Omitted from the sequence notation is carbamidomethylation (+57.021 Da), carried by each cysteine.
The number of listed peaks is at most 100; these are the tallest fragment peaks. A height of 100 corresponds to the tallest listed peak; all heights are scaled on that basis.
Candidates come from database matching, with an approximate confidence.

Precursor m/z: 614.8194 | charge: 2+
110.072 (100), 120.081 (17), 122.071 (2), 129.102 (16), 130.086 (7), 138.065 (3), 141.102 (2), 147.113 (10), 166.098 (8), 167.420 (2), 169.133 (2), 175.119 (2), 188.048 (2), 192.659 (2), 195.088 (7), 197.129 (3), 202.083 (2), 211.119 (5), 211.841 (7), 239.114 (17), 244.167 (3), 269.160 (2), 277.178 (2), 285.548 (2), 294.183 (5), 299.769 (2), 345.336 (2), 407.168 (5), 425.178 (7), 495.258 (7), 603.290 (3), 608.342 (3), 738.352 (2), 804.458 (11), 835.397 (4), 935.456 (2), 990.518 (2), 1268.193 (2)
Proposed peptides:
  HTADPVLSNFK (confident, 99%)
Modified residues: none | Molecular formula: C55H85N15O17 | Error: -0.4 ppm | Bonds covered: 6 of 10 | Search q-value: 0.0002 | Precursor neutral mass: 1227.624 Da | Order not shown by the fragments: H1-T2, A3-D4, P5-V6, S8-N9
Annotation: imm(H) 110.072 | imm(F) 120.081 | y1-H2O 129.102 | y1-NH3 130.086 | y1 147.113 | internal PV-CO 169.133 | internal PV 197.129 | internal SN 202.083 | a2 211.119 | b2 239.114 | y2 294.183 | b4-H2O 407.168 | b4 425.178 | y4 495.258 | b6-H2O 603.290 | y5 608.342 | y7 804.458 | b9 935.456 | y9 990.518

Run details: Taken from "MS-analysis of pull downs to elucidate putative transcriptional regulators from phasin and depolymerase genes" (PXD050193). The sample analysed here came from Cupriavidus necator H16. Recorded for this sample: strain: Re2058/pCB113 (derived from H16); material: promoter pull-down eluate from crude protein extract; medium: mineral salts medium with canola oil and urea; treatment: promoter DNA pull-down. Enzymatic digestion was performed using trypsin. Note that the instrument was Q Exactive HF. Multiply charged fragments may be listed at their singly charged m/z, since the data were charge-deconvoluted.